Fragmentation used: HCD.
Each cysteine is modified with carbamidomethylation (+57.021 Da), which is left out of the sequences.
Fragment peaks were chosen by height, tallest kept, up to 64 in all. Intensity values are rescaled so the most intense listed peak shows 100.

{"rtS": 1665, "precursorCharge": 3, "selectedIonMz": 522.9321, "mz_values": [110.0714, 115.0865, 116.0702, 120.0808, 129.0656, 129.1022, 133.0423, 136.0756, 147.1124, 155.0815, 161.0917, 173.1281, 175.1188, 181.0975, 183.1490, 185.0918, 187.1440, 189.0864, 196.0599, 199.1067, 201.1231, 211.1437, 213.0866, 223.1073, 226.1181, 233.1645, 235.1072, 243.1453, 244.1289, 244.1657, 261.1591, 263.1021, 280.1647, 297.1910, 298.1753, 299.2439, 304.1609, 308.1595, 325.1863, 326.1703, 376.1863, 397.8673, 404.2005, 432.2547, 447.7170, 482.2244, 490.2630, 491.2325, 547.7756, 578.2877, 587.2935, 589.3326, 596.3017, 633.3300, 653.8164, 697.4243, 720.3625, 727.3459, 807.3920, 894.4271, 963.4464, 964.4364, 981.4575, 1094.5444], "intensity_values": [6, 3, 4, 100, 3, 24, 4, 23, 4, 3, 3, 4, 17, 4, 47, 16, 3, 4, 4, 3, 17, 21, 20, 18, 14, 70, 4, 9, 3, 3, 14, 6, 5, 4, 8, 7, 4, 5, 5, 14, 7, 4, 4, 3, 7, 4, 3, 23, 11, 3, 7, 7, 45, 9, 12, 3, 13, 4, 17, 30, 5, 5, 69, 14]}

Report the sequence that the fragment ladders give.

In neutral form, the 3+ precursor at m/z 522.9321 has a mass of 1565.774 Da.

y ions in order from the C-terminus, measured from water plus a proton (19.018):
y1 175.1188: +156.1010 = R
y2 304.1609: +129.0421 = E
y3 432.2547: +128.0938 = K
y5 633.3300: +201.0753 = a gap that fits N + S (order open)
y6 720.3625: +87.0325 = S
y7 807.3920: +87.0295 = S
y8 894.4271: +87.0351 = S
y9 981.4575: +87.0304 = S
y10 1094.5444: +113.0869 = L/I
Subtract the last y ion from the whole peptide (MH+): 472.24 = a stretch that the mass alone does not identify

From the N-terminus, the b series, with one proton (1.007) as its origin:
b2 261.1591: +260.1518 = a gap that fits F + L/I (order open)
b3 376.1863: +115.0272 = D

Given the precursor mass, the b ion at 376.1863 and the y ion at 1094.5444 break bonds that are 97.06 apart: P

Result: [gap 260.1518]DPLSSSS[gap 201.0753]KER, incomplete where a mass is shown. Each L may be isoleucine.

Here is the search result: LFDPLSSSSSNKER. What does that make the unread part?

- LF: calculated 260.152, observed 260.1518
- SN: calculated 201.075, observed 201.0753
Calculated mass 1565.769 Da; observed 1565.774 Da.

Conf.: 99%
What each peak is: imm(F) 120.0808; internal LS-28 173.1281; y1 175.1188; internal PL-28 183.1490; internal DP-28 185.0918; internal LS 201.1231; internal PL 211.1437; internal DP 213.0866; a2 233.1645; internal FD-28 235.1072; internal NK 243.1453; b2 261.1591; internal FD 263.1021; internal PLS-18 280.1647; internal PLS 298.1753; y2 304.1609; internal DPL 326.1703; b3 376.1863; y11^3 397.8673; y7^2 404.2005; y3 432.2547; y8^2 447.7170; y9-18^2 482.2244; y9^2 491.2325; y10^2 547.7756; y11-18^2 587.2935; y11^2 596.3017; y5 633.3300; y12^2 653.8164; y6 720.3625; y13^2 727.3459; y7 807.3920; y8 894.4271; y9-18 963.4464; y9-17 964.4364; y9 981.4575; y10 1094.5444